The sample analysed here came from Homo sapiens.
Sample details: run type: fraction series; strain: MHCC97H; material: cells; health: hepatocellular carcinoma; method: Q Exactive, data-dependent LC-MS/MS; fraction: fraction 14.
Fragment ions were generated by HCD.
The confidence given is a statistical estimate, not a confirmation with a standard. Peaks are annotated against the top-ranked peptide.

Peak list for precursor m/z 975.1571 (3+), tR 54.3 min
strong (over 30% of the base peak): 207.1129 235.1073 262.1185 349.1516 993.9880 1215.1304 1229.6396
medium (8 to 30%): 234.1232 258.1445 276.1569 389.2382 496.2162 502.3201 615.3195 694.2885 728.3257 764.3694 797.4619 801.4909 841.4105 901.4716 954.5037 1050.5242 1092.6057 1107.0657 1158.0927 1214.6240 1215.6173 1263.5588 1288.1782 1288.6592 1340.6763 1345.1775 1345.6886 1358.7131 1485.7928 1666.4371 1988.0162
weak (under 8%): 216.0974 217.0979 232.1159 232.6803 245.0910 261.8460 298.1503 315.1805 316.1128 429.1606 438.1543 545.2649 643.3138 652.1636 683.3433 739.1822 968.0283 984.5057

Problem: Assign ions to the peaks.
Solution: 276.1569 y2+; 389.2382 y3+; 502.3201 y4+; 801.4909 y6+; 1229.6396 y10+; 615.3195 y10++; 1485.7928 y12+; 993.9880 y16++; 1050.5242 y17++; 1107.0657 y18++; 1214.6240 y20++; 1288.1782 y21++; 1345.1775 y22++; 235.1073 b2+; 349.1516 b3+; 496.2162 b4+; 258.1445 y2-H2O+; 1340.6763 y11-NH3+; 217.0979 b2-H2O+; 694.2885 b6-NH3+; 207.1129 a2+; 216.0974 internal-NT; 234.1232 internal-FN-CO; 262.1185 internal-FN; 315.1805 internal-WK; 316.1128 internal-GEE; 429.1606 internal-PESD; 728.3257 internal-PESDLW; 1345.6886 y22++ 13C

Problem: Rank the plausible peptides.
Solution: SFNFNTLLGEEWKQPESDLWLIEK
Confidence: confident
Could also be: none in contention

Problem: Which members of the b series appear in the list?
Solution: b2, b3 and b4.

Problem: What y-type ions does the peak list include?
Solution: y2, y3, y4, y6, y10, y12, y16, y17, y18, y20, y21 and y22.